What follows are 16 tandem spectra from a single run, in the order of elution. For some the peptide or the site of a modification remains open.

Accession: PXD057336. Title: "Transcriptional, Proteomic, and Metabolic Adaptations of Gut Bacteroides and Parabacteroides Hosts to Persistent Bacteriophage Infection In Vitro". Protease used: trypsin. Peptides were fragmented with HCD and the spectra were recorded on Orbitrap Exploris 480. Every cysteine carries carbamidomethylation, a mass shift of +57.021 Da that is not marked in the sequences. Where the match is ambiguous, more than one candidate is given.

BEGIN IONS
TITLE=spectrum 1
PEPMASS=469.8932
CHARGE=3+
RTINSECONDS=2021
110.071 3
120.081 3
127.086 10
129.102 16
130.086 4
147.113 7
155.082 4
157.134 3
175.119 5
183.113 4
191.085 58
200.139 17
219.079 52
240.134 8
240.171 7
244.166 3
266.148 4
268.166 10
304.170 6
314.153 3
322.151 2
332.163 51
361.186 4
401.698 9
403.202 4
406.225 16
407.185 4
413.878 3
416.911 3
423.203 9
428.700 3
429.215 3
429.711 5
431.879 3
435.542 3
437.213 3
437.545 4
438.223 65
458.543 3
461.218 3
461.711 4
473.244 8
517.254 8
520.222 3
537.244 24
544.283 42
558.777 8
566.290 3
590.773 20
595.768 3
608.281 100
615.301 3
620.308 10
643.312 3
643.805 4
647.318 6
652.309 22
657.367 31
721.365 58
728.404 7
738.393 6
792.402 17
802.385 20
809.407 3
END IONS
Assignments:
- y1, 147.113
- y5, 566.290
- y7, 809.407
- y9^2, 517.254
- y10^2, 590.773
- y11^2, 647.318
- y11^3, 431.879
- y1-18, 129.102
- y1-17, 130.086
- y10-64^2, 558.777
- a2, 200.139
- H immonium, 110.071
- F immonium, 120.081
Candidate: NLM(ox)SHDKGNTFK 0.90
Calculated monoisotopic mass: 1406.6612 Da
Bond coverage: 6 of 11
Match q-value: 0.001
Precursor neutral mass: 1406.658 Da
Probable second peptide in the scan: M(ox)AIANTM(ox)R, charge 2, m/z 470.22; its peaks: y1 175.119, b2 219.079, y2 322.151, b3 332.163, b4 403.202, y3 423.203, y4 537.244, y5 608.281, y6 721.365, y7 792.402

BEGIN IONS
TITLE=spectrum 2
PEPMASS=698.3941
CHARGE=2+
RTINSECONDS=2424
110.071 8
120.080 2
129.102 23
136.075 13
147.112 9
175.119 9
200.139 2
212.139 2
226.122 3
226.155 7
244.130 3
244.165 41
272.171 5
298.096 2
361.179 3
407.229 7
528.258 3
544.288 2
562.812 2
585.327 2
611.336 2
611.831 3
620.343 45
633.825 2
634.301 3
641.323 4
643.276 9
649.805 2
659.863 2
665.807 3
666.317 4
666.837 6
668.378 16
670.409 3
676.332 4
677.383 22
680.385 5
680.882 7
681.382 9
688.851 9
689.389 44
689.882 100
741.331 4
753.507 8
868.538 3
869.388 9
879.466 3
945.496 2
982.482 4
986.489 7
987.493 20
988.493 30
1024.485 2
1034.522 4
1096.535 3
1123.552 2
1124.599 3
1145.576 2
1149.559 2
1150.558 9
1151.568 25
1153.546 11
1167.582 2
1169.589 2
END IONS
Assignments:
- y1, 175.119
- y2, 272.171
- y6, 753.507
- y7, 868.538
- b4, 528.258
- b5, 643.276
- b9, 1124.599
- b9^2, 562.812
- b10^2, 611.336
- p-18^2, 689.389
- p-17^2, 689.882
Candidate: NQREDVLLRPR 0.90
Calculated monoisotopic mass: 1394.7742 Da
Bond coverage: 4 of 10
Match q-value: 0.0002
Precursor neutral mass: 1394.774 Da

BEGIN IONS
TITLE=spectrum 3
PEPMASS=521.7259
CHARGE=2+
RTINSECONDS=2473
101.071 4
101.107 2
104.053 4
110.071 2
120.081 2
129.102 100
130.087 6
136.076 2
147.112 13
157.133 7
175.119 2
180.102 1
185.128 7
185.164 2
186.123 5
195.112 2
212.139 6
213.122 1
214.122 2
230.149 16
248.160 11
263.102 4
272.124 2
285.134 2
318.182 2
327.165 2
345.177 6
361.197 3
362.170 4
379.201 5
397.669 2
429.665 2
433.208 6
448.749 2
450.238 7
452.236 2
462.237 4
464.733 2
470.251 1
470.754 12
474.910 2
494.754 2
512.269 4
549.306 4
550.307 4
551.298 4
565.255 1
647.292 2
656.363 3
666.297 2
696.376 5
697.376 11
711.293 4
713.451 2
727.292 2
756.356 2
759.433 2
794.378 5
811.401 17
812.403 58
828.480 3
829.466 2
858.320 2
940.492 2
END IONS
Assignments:
- y1, 175.119
- y6, 711.293
- y7, 858.320
- y7^2, 429.665
- b2, 185.128
- y6-64, 647.292
- y7-64^2, 397.669
- a2, 157.133
- M immonium, 104.053
Candidate: ALM(ox)GSNM(ox)MR 0.45; ALM(ox)GSNMM(ox)R 0.35; ALMGSNM(ox)M(ox)R 0.10
Too few site-determining ions to place the modification firmly.
Precursor neutral mass: 1041.437 Da
Probable second peptide in the scan: TKDFVAMTK, charge 2, m/z 520.78; its peaks: y1 147.112, b2 230.149, y2 248.160, b3 345.177, y3 379.201, y4 450.238, y5 549.306, y6 696.376, y7 811.401

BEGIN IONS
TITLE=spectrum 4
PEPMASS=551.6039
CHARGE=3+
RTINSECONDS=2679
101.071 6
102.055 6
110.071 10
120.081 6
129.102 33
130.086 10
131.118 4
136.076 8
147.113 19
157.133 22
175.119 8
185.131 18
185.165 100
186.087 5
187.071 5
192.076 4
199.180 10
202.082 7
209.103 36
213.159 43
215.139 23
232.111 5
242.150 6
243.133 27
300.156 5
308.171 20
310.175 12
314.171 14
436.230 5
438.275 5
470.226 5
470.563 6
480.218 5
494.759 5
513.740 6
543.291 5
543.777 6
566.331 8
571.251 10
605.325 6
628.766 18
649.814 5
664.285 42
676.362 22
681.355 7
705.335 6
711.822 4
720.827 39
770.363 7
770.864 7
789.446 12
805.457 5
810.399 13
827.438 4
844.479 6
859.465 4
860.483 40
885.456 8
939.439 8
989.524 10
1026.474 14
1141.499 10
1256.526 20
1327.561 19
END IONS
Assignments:
- y1, 147.113
- y2, 310.175
- y3, 438.275
- y4, 566.331
- y5, 681.355
- y6, 810.399
- y7, 939.439
- y7^2, 470.226
- y8, 1026.474
- y8^2, 513.740
- y9, 1141.499
- y9^2, 571.251
- y10, 1256.526
- y10^2, 628.766
- y11, 1327.561
- y11^2, 664.285
- y12^2, 720.827
- y13^2, 770.363
- b2, 213.159
- y1-18, 129.102
- y1-17, 130.086
- y12-18^2, 711.822
- a2, 185.165
- internal AD, 187.071
- internal IAD, 300.156
- Q immonium, 101.071
- E immonium, 102.055
- Y immonium, 136.076
- y13^2 13C, 770.864
Candidate: IVIADDSEEDQKYK 0.99
Calculated monoisotopic mass: 1651.7941 Da
Bond coverage: 13 of 13
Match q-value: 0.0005
Precursor neutral mass: 1651.790 Da
Probable second peptide in the scan: IEAIANSAVSK, charge 2, m/z 551.81; its peaks: b2 243.133, b3 314.171, y6 605.325, y7 676.362, y8 789.446, y9 860.483, y10 989.524

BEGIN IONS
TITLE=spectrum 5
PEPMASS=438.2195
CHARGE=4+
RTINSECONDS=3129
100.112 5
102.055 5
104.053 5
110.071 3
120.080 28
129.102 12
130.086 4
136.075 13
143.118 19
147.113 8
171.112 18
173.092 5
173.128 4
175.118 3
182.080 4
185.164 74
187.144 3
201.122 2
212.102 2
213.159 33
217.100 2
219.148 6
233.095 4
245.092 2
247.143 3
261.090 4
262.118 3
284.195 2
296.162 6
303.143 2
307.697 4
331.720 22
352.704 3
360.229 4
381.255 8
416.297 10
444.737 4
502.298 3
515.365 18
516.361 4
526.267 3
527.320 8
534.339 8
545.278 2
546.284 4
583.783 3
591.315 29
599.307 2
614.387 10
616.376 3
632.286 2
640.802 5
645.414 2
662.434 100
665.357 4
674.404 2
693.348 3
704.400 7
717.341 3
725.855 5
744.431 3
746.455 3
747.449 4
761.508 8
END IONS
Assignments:
- y1, 147.113
- y7^2, 444.737
- y8^2, 526.267
- y9^2, 583.783
- y10^2, 640.802
- y12^2, 725.855
- b2, 171.112
- y1-18, 129.102
- y1-17, 130.086
- y10-17^2, 632.286
- y12-17^2, 717.341
- a2, 143.118
- E immonium, 102.055
- H immonium, 110.071
- Y immonium, 136.075
Candidate: VAEGINDYLDRHGYK 0.99
Calculated monoisotopic mass: 1748.8482 Da
Bond coverage: 7 of 14
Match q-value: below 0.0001
Protein's organism: Bacteroides intestinalis
Precursor neutral mass: 1748.849 Da

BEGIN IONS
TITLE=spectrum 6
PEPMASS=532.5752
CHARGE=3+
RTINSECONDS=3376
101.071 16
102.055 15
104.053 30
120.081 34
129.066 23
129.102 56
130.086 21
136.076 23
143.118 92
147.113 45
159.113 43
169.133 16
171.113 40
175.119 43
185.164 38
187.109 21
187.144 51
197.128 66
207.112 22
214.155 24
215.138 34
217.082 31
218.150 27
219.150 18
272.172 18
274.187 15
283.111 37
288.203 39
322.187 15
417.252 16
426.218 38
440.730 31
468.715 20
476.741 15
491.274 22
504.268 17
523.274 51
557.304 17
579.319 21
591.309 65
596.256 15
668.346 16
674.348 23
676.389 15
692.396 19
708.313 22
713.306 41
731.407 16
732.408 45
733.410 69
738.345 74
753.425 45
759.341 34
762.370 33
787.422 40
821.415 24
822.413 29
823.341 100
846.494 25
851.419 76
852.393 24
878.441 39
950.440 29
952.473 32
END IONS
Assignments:
- y1, 147.113
- y10^2, 596.256
- y12^2, 713.306
- b2, 171.113
- y1-18, 129.102
- y1-17, 130.086
- a2, 143.118
- E immonium, 102.055
- F immonium, 120.081
Candidate: AVSFAGHEFECVDK 0.60
Precursor neutral mass: 1594.704 Da

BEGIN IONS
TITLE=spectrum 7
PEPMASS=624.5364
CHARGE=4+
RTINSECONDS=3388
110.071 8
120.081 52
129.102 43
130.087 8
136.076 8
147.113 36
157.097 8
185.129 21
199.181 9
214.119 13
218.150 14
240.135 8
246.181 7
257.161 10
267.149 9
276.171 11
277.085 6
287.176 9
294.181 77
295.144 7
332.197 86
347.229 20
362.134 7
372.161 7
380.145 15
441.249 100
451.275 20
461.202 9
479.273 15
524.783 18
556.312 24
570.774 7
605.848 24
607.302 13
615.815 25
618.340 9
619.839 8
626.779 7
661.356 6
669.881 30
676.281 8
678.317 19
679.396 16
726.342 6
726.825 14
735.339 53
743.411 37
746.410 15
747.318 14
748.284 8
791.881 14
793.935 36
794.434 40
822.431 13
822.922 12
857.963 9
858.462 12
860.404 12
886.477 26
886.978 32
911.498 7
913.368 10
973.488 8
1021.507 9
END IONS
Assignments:
- y1, 147.113
- y2, 218.150
- y10^2, 570.774
- y12^2, 678.317
- y13^2, 735.339
- y14^2, 791.881
- b8, 913.368
- y1-18, 129.102
- y1-17, 130.087
- y13-17^2, 726.825
- H immonium, 110.071
- F immonium, 120.081
Candidate: APM(ox)FDTSFINSQTSHDRNPDAK 0.90
Calculated monoisotopic mass: 2494.1183 Da
Bond coverage: 6 of 21
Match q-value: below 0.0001
Precursor neutral mass: 2494.116 Da

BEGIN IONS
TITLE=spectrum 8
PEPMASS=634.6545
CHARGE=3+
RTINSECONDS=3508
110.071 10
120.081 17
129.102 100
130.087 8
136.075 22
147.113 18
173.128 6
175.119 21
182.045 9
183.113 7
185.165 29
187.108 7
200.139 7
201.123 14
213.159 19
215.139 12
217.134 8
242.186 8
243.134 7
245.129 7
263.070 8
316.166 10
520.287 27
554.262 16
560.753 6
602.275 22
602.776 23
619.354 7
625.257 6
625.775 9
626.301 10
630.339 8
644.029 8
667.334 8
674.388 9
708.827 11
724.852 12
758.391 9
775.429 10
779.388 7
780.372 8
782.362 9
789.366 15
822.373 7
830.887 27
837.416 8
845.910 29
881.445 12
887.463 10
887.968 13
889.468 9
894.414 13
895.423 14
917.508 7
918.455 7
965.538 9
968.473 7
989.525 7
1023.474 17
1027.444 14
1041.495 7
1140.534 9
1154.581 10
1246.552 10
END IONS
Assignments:
- y1, 147.113
- y11, 1246.552
- y13^2, 708.827
- y14^2, 782.362
- y15^2, 830.887
- y15^3, 554.262
- b2, 242.186
- y1-18, 129.102
- y1-17, 130.087
- y2-17, 187.108
- y15-17^2, 822.373
- H immonium, 110.071
- F immonium, 120.081
Candidate: KLPFAVTFGNHDNEQGK 0.90
Calculated monoisotopic mass: 1900.9432 Da
Bond coverage: 5 of 16
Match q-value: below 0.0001
Precursor neutral mass: 1900.942 Da

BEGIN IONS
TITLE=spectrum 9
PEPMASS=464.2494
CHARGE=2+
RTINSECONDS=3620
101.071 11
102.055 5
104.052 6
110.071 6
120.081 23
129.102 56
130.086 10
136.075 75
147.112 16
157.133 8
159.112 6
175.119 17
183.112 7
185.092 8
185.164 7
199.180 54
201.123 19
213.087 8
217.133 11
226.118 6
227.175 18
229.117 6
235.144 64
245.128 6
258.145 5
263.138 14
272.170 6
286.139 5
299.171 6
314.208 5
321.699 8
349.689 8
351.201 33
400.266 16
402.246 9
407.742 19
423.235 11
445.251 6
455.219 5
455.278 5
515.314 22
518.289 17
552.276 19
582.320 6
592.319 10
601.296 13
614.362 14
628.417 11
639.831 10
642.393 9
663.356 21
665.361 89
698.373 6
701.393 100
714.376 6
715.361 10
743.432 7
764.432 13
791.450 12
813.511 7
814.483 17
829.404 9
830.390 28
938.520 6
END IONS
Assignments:
- y1, 175.119
- y3, 423.235
- y4, 552.276
- y5, 665.361
- y6, 764.432
- b2, 263.138
- b2-18, 245.128
- a2, 235.144
- E immonium, 102.055
- F immonium, 120.081
- Y immonium, 136.075
Candidate: YVLETFR 0.98
Calculated monoisotopic mass: 926.4862 Da
Bond coverage: 5 of 6
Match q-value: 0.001
Protein's organism: Bacteroides intestinalis
Precursor neutral mass: 926.484 Da

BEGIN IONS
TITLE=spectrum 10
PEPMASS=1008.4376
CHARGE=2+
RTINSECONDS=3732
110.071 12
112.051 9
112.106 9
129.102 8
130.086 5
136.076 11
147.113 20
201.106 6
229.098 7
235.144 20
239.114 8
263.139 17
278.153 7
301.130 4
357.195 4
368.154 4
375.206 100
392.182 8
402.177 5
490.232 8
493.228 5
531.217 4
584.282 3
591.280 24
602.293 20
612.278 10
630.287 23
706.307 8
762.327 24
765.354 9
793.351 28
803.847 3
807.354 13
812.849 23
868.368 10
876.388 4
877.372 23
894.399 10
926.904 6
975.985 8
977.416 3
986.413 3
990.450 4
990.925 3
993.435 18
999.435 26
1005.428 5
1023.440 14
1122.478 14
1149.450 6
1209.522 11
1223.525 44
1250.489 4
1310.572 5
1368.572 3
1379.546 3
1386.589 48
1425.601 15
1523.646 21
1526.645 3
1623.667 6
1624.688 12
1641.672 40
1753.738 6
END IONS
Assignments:
- y1, 147.113
- y2, 278.153
- y3, 375.206
- y4, 490.232
- y5, 591.280
- y6, 706.307
- y7, 807.354
- y8, 993.435
- y9, 1122.478
- y10, 1223.525
- y11, 1386.589
- y12, 1523.646
- y12^2, 762.327
- y13, 1624.688
- y13^2, 812.849
- y14, 1753.738
- y14^2, 877.372
- y15^2, 926.904
- b2, 263.139
- b3, 392.182
- b4, 493.228
- b5, 630.287
- b6, 793.351
- b7, 894.399
- b8, 1023.440
- b9, 1209.522
- b10, 1310.572
- b11, 1425.601
- b12, 1526.645
- b13, 1641.672
- y1-18, 129.102
- y1-17, 130.086
- y3-18, 357.195
- y11-18, 1368.572
- y13-18^2, 803.847
- y14-18^2, 868.368
- b7-18, 876.388
- b8-18, 1005.428
- b13-18, 1623.667
- a2, 235.144
- a5, 602.293
- a6, 765.354
- p-18^2, 999.435
- internal PM-28, 201.106
- internal PM, 229.098
- internal TH, 239.114
- internal HY, 301.130
- internal ETH, 368.154
- internal THY, 402.177
- internal ETHY, 531.217
- H immonium, 110.071
- Y immonium, 136.076
Candidate: YVETHYTEWTDTDPMK 0.99
Calculated monoisotopic mass: 2014.8619 Da
Bond coverage: 15 of 15
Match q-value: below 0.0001
Precursor neutral mass: 2014.861 Da

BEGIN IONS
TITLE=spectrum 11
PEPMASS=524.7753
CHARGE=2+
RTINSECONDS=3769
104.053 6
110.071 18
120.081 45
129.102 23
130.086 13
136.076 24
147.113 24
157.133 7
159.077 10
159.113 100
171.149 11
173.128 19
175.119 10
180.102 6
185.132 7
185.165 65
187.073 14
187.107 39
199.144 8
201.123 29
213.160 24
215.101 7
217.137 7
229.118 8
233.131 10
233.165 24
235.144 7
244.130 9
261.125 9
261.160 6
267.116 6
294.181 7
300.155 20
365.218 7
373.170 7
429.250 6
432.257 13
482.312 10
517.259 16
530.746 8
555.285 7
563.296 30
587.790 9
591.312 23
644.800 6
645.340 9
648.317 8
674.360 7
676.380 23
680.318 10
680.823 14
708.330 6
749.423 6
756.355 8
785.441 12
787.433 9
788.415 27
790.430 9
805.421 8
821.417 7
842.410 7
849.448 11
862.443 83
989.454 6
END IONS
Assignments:
- y1, 175.119
- y4, 432.257
- y5, 563.296
- y6, 676.380
- y7, 805.421
- y8, 862.443
- b2, 187.107
- b3, 244.130
- b4, 373.170
- a2, 159.113
- internal GEI, 300.155
- M immonium, 104.053
Candidate: SVGEIMSIGR 0.99
Calculated monoisotopic mass: 1047.5383 Da
Bond coverage: 6 of 9
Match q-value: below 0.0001
Precursor neutral mass: 1047.536 Da
Probable second peptide in the scan: VLADLAM(ox)NHPEAFK, charge 3, m/z 524.60; its peaks: y1 147.113, b2 213.160, y2 294.181, y3 365.218, y5 591.312, y7 842.410, y8 989.454

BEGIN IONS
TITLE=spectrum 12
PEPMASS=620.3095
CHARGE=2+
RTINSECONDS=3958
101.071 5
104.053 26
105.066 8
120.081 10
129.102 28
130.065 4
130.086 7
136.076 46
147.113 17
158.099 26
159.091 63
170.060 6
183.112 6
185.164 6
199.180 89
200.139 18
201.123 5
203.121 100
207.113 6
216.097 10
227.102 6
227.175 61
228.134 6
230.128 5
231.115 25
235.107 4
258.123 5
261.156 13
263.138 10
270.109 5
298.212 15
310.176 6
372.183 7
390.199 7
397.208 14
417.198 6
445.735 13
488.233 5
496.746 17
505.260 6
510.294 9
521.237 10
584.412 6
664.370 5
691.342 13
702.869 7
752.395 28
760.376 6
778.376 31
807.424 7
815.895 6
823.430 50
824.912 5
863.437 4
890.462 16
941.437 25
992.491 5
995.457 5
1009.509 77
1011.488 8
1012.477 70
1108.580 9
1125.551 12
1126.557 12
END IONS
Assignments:
- y1, 147.113
- y2, 310.176
- y3, 397.208
- y4, 510.294
- y6, 752.395
- y7, 823.430
- y8, 1009.509
- y8^2, 505.260
- y9, 1108.580
- b2, 231.115
- b3, 417.198
- b4, 488.233
- y1-18, 129.102
- y1-17, 130.086
- y8-17, 992.491
- y8-17^2, 496.746
- a2, 203.121
- internal LS-18, 183.112
- internal LS, 201.123
- internal WA-28, 230.128
- internal WA, 258.123
- Q immonium, 101.071
- M immonium, 104.053
- Y immonium, 136.076
- W immonium, 159.091
Candidate: MVWANQLSYK 0.99
Calculated monoisotopic mass: 1238.6118 Da
Bond coverage: 8 of 9
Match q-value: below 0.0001
Precursor neutral mass: 1238.604 Da
Probable second peptide in the scan: ILAYSGLMENK, charge 2, m/z 619.83; its peaks: b2 227.175, y2 261.156, b3 298.212, y3 390.199, y4 521.237, y6 691.342, y7 778.376, y8 941.437, y9 1012.477

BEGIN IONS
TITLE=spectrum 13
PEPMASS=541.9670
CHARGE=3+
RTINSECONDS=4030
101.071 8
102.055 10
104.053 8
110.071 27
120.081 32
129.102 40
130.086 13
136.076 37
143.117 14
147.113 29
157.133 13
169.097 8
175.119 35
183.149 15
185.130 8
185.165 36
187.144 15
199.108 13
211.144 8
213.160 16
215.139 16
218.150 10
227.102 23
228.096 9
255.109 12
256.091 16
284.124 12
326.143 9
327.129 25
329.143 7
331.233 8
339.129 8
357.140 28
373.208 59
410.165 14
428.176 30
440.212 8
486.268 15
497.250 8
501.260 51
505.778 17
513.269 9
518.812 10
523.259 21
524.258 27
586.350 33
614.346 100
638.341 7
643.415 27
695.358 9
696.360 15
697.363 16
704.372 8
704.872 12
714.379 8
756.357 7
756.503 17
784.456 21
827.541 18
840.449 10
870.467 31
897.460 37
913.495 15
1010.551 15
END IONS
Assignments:
- y1, 147.113
- y3, 373.208
- y8, 784.456
- y9, 913.495
- b4, 501.260
- b5, 614.346
- b7, 840.449
- b8, 897.460
- b9, 1010.551
- b9^2, 505.778
- y1-18, 129.102
- y1-17, 130.086
- b2-17^2, 120.081
- a5, 586.350
- internal PEG, 284.124
- E immonium, 102.055
- M immonium, 104.053
Candidate: RVMNLPEGIAGIPEK 0.99
Calculated monoisotopic mass: 1622.8814 Da
Bond coverage: 8 of 14
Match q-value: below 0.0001
Precursor neutral mass: 1622.879 Da

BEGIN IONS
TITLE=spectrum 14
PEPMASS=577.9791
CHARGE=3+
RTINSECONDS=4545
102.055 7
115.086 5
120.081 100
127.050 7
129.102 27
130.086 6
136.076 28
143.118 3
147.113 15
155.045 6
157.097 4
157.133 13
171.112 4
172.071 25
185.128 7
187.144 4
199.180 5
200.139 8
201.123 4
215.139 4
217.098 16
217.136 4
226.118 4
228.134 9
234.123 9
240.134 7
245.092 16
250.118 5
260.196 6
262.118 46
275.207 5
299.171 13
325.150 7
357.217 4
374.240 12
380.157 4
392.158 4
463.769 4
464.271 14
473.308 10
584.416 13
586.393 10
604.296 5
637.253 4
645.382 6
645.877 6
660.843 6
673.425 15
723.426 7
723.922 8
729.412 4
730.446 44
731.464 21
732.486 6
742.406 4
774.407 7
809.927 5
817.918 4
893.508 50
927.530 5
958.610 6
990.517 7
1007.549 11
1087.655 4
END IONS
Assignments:
- y5, 637.253
- y10^2, 604.296
- y11^2, 660.843
- y13^2, 774.407
- y14^2, 809.927
- b2, 185.128
- b3, 299.171
- y3-18^2, 217.098
- y13-64^2, 742.406
- a2, 157.133
- E immonium, 102.055
Candidate: LANLLLSEIKGEEM(ox)R 0.90
Calculated monoisotopic mass: 1730.9237 Da
Bond coverage: 6 of 14
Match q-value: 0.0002
Protein's organism: Bacteroides intestinalis
Precursor neutral mass: 1730.915 Da
Probable second peptide in the scan: FNYGSLVNLK, charge 2, m/z 577.81; its peaks: y1 147.113, y2 260.196, b2 262.118, y3 374.240, y4 473.308, y5 586.393, y6 673.425, y7 730.446, y8 893.508, y9 1007.549

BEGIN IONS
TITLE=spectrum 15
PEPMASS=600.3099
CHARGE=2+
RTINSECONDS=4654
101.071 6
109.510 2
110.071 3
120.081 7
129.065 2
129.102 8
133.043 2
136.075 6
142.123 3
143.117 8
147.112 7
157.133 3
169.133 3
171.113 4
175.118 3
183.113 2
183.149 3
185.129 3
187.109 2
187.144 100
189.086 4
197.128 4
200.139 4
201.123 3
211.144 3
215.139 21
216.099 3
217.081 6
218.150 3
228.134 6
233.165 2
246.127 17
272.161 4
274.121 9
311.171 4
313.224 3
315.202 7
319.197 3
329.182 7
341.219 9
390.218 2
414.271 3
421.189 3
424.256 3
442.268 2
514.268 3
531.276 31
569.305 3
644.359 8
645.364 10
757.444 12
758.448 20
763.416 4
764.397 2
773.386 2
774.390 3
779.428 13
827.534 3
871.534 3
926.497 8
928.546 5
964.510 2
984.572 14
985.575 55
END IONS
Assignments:
- y1, 147.112
- y7, 779.428
- y7^2, 390.218
- y8, 926.497
- b2, 274.121
- b3, 421.189
- y1-18, 129.102
- a1, 133.043
- a2, 246.127
- F immonium, 120.081
- Y immonium, 136.075
Candidate: CLFPLGTYTK 0.45; CIFPLGTYTK 0.45
The I/L forms fit the peaks equally well.
Precursor neutral mass: 1198.605 Da
Probable second peptide in the scan: TIGGIIIPDTAK, charge 2, m/z 599.86; its peaks: b2 215.139, y2 218.150, b3 272.161, y3 319.197, b4 329.182, b5 442.268, y5 531.276, y6 644.359, y7 757.444, y10 984.572

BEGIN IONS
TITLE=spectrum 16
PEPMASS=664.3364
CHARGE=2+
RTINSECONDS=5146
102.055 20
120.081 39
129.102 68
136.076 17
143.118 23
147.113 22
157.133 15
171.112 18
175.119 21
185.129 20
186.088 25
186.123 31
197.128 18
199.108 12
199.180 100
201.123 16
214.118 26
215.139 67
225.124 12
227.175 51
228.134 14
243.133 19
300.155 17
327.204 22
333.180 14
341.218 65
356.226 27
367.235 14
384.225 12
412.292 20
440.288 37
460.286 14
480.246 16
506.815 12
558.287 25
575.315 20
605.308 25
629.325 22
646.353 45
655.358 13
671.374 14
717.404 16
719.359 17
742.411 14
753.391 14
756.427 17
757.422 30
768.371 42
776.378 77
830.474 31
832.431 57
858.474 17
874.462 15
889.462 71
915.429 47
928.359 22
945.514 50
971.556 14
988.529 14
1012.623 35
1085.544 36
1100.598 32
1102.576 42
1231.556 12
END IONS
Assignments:
- y1, 147.113
- y6, 605.308
- y7, 768.371
- y10, 1085.544
- b2, 243.133
- b3, 300.155
- y1-18, 129.102
- y2-17, 201.123
- b2-18, 225.124
- a1, 102.055
- a2, 215.139
- F immonium, 120.081
- Y immonium, 136.076
Candidate: EIGLFYAMNAAK 0.99
Calculated monoisotopic mass: 1326.6642 Da
Bond coverage: 5 of 11
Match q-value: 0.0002
Precursor neutral mass: 1326.658 Da
Probable second peptide in the scan: IINVLGSDGKLAE, charge 2, m/z 664.87; its peaks: b2 227.175, b3 341.218, b4 440.288, y7 719.359, y8 776.378, y9 889.462, y10 988.529, y11 1102.576